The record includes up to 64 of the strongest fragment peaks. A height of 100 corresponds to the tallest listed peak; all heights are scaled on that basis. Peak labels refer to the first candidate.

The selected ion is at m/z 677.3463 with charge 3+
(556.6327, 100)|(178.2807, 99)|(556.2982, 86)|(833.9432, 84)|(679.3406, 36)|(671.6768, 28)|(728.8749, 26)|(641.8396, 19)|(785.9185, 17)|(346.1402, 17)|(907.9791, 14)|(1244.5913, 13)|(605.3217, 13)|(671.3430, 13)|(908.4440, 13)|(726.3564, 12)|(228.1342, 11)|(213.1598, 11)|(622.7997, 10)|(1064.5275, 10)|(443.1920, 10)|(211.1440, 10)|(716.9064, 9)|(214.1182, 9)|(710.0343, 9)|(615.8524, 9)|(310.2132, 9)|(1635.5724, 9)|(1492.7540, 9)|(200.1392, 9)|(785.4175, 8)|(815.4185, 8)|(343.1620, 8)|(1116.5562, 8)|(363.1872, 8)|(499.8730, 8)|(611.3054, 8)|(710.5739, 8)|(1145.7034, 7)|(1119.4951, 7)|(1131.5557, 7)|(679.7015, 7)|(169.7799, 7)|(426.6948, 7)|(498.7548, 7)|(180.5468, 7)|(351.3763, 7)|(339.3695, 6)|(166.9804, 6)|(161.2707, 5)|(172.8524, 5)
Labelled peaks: {"556.6327": "y14 3+ iso1", "556.2982": "y14 3+", "833.9432": "y14 2+", "679.3406": "y11 2+", "671.6768": "p-NH3 3+", "728.8749": "y12 2+", "346.1402": "b3-H2O", "1244.5913": "y10", "605.3217": "y15 3+", "671.3430": "p-H2O 3+", "726.3564": "y6", "622.7997": "y10 2+", "443.1920": "b4-H2O", "310.2132": "int. PLV", "785.4175": "y13 2+"}
Best match: ESFPLVLEEFLNEAHQK (very likely, 90%)
PTMs: none | Elemental formula: C93H140N22O29 | Calculated mass: 2029.0157 Da | Bonds covered: 7 of 16 | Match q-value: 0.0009 | Organism: Bacillus subtilis | Residues whose order the peaks leave open: E1-S2, E8-L11, N12-K17

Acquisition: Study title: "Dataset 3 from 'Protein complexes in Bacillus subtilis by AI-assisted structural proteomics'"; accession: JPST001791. Taxonomy: Bacillus subtilis subsp. subtilis str. 168. Recorded for this sample: strain: 168; material: cells, soluble proteome; treatment: in-cell crosslinking with DSSO; extract: crosslinked peptides enriched by cation exchange and size exclusion chromatography. The proteins underwent trypsin digestion. The spectra were recorded on Orbitrap Fusion Lumos.